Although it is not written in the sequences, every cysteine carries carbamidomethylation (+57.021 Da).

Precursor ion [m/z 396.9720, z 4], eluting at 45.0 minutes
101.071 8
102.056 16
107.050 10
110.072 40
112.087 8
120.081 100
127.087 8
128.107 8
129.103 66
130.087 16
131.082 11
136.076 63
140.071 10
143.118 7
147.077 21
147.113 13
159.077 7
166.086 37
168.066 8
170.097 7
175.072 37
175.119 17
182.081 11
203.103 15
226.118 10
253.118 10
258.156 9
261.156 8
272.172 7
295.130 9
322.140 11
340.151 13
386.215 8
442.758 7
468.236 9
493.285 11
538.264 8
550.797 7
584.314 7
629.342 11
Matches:
#1 TRQVDTVRPPYPR (high)
Mods: none
Elemental formula: C69H113N23O20
Precursor error: +3.6 ppm
Explained intensity: 23%
Backbone bonds with an ion: 8 of 12
Protein's organism: Equus caballus
Precursor neutral mass: 1583.859 Da
Fragment annotation:
  175.119 y1+
  272.172 y2+
  629.342 y5+
  442.758 y7++
  493.285 y8++
  550.797 y9++
  258.156 b2+
  386.215 b3+
  101.071 imm. Q
  112.087 imm. R-NH3
  136.076 imm. Y

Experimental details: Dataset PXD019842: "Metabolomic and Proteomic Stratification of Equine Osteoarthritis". Sample from Equus caballus. Sample details: material: synovial fluid; extract: ProteoMiner depleted. Peptides were generated by digestion with trypsin. Instrument for these spectra: Q Exactive.